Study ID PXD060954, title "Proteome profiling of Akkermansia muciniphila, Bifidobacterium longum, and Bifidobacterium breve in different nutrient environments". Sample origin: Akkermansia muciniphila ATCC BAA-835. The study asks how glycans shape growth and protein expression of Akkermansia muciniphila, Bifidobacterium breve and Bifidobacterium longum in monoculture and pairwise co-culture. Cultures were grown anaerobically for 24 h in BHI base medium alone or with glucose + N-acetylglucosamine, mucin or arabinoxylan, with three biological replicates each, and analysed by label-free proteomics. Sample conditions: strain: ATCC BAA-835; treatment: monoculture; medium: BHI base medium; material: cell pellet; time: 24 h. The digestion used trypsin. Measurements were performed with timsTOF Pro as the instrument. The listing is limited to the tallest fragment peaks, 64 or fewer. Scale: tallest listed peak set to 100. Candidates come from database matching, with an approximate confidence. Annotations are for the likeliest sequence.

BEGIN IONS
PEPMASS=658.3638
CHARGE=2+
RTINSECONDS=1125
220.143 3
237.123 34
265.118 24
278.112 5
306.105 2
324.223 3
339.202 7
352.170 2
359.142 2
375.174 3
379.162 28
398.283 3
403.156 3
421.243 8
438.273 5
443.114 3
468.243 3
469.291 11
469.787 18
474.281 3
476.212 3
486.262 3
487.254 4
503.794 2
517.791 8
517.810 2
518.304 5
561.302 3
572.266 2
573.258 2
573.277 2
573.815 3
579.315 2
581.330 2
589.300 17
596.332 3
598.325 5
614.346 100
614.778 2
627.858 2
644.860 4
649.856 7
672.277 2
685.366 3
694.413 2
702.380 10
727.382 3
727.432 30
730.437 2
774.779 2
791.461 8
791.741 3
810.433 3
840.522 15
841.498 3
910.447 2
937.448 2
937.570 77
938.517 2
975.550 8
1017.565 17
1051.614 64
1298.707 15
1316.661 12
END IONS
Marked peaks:
* 614.346 = y5
* 727.432 = y6 +L
* 840.522 = y7 +L
* 937.570 = y8 +P
* 469.291 = y8++
* 1051.614 = y9 +N
* 265.118 = b2 +TY
* 379.162 = b3 +N
* 476.212 = b4 +P
* 589.300 = b5 +L
* 702.380 = b6 +L
* 596.332 = y5-H2O
* 517.791 = y9-NH3++
* 572.266 = b5-NH3
* 685.366 = b6-NH3
* 237.123 = a2
* 561.302 = a5
* 649.856 = precursor-NH3++
* 278.112 = internal YN
* 339.202 = internal LPQ
* 438.273 = internal NPLL
* 468.243 = internal PQIE
Call: TYNPLLPQIEK
Chance of being right: 99%
Monoisotopic mass: 1314.7184 Da | Mass error: -4.0 ppm | Matched intensity: 72% | Bond coverage: 5 of 10 | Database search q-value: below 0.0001 | Protein's organism: Akkermansia muciniphila